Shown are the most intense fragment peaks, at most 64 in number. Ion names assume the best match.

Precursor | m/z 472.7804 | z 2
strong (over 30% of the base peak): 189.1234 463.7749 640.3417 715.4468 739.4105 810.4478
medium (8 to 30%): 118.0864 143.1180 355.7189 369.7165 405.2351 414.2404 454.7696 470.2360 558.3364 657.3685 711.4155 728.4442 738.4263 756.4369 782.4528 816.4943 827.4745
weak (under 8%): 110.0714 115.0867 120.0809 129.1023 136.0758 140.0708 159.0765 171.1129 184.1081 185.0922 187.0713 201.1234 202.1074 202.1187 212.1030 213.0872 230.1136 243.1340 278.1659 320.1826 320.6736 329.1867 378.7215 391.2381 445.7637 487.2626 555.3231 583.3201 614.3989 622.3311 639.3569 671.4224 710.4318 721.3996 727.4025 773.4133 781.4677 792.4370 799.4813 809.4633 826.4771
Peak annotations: [(463.7749, "precursor-H2O 2+"), (739.4105, "b7-NH3"), (189.1234, "y2"), (640.3417, "b6-NH3"), (810.4478, "b8-NH3"), (715.4468, "y7"), (118.0864, "y1"), (405.2351, "b8-H2O 2+"), (756.4369, "b7"), (369.7165, "b7-H2O 2+"), (827.4745, "b8"), (816.4943, "y8"), (728.4442, "a7"), (738.4263, "b7-H2O"), (414.2404, "b8 2+"), (657.3685, "b6"), (470.2360, "b4-NH3"), (320.6736, "b6-NH3 2+"), (799.4813, "a8"), (809.4633, "b8-H2O"), (171.1129, "y2-H2O"), (320.1826, "b6-H2O 2+"), (212.1030, "b2-H2O"), (614.3989, "y6"), (583.3201, "b5-NH3"), (639.3569, "b6-H2O"), (487.2626, "b4"), (230.1136, "b2"), (202.1187, "a2"), (329.1867, "b6 2+"), (213.0872, "b2-NH3"), (378.7215, "b7 2+")]
Candidate sequences: {"QTTRIGVAV": "99%"}
PTMs: none; Theoretical neutral mass: 943.5451 Da; Share of listed intensity explained: 77%; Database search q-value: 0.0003; Protein: Transcription elongation factor A protein 3 (TCEA3, O75764); Protein positions: 44-52; Measured neutral mass: 943.546 Da

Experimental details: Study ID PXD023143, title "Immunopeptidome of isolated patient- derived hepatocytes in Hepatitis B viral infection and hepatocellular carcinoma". The origin of the sample is Homo sapiens. HLA-I immunoprecipitation from isolated hepatocytes; peptides eluted with 0.15% TFA, 10 kDa filtered, C18/HLB desalted; nanoLC (50 cm C18, 2 h gradient) on Orbitrap Fusion Lumos, positive mode, DDA with HCD fragmentation. Sample conditions: extract: HLA-I bound peptides (immunoprecipitation). The peptides under study were measured in the absence of a protease digestion step. Data were collected with HCD fragmentation on Orbitrap Fusion Lumos.